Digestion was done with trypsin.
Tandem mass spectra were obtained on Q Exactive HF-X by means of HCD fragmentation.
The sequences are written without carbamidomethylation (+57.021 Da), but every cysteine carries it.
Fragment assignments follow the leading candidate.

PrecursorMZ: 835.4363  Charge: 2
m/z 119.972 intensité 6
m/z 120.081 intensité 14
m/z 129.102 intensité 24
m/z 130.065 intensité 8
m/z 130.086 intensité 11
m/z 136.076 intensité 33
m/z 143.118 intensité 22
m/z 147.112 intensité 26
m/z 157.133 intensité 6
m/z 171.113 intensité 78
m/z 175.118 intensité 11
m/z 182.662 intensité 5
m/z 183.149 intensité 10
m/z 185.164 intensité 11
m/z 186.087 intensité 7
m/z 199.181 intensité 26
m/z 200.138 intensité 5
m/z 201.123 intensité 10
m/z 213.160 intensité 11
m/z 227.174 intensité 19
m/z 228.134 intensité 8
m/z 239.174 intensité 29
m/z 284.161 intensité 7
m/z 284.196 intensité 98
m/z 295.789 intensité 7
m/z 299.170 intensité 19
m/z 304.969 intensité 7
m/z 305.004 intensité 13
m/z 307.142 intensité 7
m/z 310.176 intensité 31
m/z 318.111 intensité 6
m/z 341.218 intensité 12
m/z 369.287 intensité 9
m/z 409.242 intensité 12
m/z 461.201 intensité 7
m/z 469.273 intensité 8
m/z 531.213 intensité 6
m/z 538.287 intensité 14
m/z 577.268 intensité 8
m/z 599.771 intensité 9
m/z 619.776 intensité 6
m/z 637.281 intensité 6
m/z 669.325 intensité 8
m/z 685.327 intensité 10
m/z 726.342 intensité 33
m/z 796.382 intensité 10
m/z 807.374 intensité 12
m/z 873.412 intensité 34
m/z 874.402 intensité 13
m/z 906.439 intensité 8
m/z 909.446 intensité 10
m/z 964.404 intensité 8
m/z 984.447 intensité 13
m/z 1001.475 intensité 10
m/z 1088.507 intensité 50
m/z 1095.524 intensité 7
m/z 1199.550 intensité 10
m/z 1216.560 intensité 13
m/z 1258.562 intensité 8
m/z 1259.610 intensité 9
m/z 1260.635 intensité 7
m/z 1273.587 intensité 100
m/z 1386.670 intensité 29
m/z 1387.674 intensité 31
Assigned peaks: 147.11 is y1+ | 310.18 is y2+ | 409.24 is y3+ | 538.29 is y4+ | 669.33 is y5+ | 726.34 is y6+ | 873.41 is y7+ | 1001.48 is y8+ | 1088.51 is y9+ | 1216.56 is y10+ | 1273.59 is y11+ | 1386.67 is y12+ | 171.11 is b2+ | 284.20 is b3+ | 129.10 is y1-H2O+ | 130.09 is y1-NH3+ | 984.45 is y8-NH3+ | 685.33 is y12-NH3++ | 143.12 is a2+ | 186.09 is internal-GQ | 199.18 is internal-II-CO | 227.17 is internal-II | 299.17 is internal-IGQ | 318.11 is internal-GME | 120.08 is imm. F | 136.08 is imm. Y | 1387.67 is y12+ 13C
Proposed sequence: VAIIGQSQFGMEVYK (confidence 99%)
Modified residues: none
Chemical formula: C76H120N18O22S
Intensity explained: 70%
Order not shown by the fragments: V1-A2